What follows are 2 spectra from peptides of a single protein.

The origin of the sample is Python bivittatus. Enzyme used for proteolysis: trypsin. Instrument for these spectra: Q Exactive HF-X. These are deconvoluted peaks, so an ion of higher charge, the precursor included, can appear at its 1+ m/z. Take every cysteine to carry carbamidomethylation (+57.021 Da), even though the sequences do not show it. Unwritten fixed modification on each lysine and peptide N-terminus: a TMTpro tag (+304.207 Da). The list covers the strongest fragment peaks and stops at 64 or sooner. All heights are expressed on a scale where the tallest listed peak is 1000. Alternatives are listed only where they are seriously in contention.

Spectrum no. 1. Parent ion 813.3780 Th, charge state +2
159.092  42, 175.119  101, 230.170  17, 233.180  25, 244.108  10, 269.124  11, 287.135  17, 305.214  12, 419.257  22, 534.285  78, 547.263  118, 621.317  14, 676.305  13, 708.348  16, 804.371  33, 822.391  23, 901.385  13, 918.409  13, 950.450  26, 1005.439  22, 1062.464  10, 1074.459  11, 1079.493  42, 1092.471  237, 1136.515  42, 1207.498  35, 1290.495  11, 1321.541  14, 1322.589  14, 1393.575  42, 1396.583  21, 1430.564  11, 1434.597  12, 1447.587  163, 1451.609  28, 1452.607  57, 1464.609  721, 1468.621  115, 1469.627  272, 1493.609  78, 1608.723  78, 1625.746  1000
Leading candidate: NDSSNQEGWER - 99%
Explained peaks:
159.092  42 "imm W", 175.119  101 "y1", 230.170  17 "?", 233.180  25 "?", 244.108  10 "?", 269.124  11 "?", 287.135  17 "y2-NH3", 305.214  12 "tag ion", 419.257  22 "b1", 534.285  78 "b2", 547.263  118 "y4", 621.317  14 "b3", 676.305  13 "y5", 708.348  16 "b4", 804.371  33 "y6", 822.391  23 "b5", 901.385  13 "y7-NH3", 918.409  13 "y7", 950.450  26 "b6", 1005.439  22 "y8", 1062.464  10 "b7-NH3", 1074.459  11 "y9-H2O", 1079.493  42 "b7", 1092.471  237 "y9", 1136.515  42 "b8", 1207.498  35 "y10", 1290.495  11 "?", 1321.541  14 "?", 1322.589  14 "b9", 1393.575  42 "?", 1396.583  21 "?", 1430.564  11 "?", 1434.597  12 "b10-NH3", 1447.587  163 "?", 1451.609  28 "?", 1452.607  57 "?", 1464.609  721 "?", 1468.621  115 "?", 1469.627  272 "?", 1493.609  78 "?", 1608.723  78 "?", 1625.746  1000 "prec"

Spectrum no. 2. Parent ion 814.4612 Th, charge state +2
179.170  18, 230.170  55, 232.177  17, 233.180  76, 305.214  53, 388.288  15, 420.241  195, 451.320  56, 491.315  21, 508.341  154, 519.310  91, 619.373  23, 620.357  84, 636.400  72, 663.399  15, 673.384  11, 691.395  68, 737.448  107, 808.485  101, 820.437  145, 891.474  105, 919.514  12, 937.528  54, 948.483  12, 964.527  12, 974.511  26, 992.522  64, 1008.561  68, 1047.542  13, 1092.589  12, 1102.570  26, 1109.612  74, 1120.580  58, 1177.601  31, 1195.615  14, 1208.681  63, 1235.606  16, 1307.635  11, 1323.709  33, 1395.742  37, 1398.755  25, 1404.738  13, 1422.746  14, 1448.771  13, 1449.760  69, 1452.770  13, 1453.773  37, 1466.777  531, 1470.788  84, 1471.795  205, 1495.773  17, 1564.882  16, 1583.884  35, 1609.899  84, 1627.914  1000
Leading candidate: DVTAEATQGK - 99%
Explained peaks:
179.170  18 "?", 230.170  55 "?", 232.177  17 "?", 233.180  76 "?", 305.214  53 "tag ion", 388.288  15 "?", 420.241  195 "b1", 451.320  56 "y1", 491.315  21 "a2", 508.341  154 "y2", 519.310  91 "b2", 619.373  23 "y3-NH3", 620.357  84 "b3", 636.400  72 "y3", 663.399  15 "a4", 673.384  11 "b4-H2O", 691.395  68 "b4", 737.448  107 "y4", 808.485  101 "y5", 820.437  145 "b5", 891.474  105 "b6", 919.514  12 "y6-H2O", 937.528  54 "y6", 948.483  12 "?", 964.527  12 "a7", 974.511  26 "b7-H2O", 992.522  64 "b7", 1008.561  68 "y7", 1047.542  13 "?", 1092.589  12 "y8-NH3", 1102.570  26 "b8-H2O", 1109.612  74 "y8", 1120.580  58 "b8", 1177.601  31 "b9", 1195.615  14 "?", 1208.681  63 "y9", 1235.606  16 "?", 1307.635  11 "?", 1323.709  33 "?", 1395.742  37 "?", 1398.755  25 "?", 1404.738  13 "?", 1422.746  14 "?", 1448.771  13 "?", 1449.760  69 "?", 1452.770  13 "?", 1453.773  37 "?", 1466.777  531 "?", 1470.788  84 "?", 1471.795  205 "?", 1495.773  17 "?", 1564.882  16 "?", 1583.884  35 "?", 1609.899  84 "?", 1627.914  1000 "prec"

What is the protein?
Nestin (NES, A0A9F2R6X5).